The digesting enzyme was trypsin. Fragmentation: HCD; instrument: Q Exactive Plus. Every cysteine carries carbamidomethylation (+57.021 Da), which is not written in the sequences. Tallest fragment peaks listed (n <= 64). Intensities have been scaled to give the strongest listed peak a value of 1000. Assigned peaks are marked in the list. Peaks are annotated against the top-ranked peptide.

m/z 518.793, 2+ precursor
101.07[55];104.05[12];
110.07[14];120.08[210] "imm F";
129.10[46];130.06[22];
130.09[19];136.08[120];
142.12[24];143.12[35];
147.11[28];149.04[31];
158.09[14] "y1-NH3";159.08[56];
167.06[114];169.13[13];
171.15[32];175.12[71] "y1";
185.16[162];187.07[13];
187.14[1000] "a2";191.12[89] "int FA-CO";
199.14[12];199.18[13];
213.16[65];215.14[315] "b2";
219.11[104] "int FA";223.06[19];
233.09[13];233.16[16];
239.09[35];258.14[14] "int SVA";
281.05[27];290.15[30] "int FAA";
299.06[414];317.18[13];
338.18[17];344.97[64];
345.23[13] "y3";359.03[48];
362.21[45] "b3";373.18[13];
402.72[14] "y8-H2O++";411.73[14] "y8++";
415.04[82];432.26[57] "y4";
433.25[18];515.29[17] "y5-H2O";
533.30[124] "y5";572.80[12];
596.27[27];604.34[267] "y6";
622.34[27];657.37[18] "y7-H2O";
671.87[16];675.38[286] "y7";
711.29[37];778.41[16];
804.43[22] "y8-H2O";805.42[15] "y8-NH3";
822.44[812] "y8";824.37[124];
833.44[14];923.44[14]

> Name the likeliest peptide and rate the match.
  TIFAATSVAR (confidence 99%)

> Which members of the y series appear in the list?
y1, y3, y4, y5, y6, y7 and y8.

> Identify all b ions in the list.
b2 and b3.

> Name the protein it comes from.
ENTH domain-containing protein (AXG93_3524s1160, A0A176WT54), residues 286 to 295.

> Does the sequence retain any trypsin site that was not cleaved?
Missed sites: 0.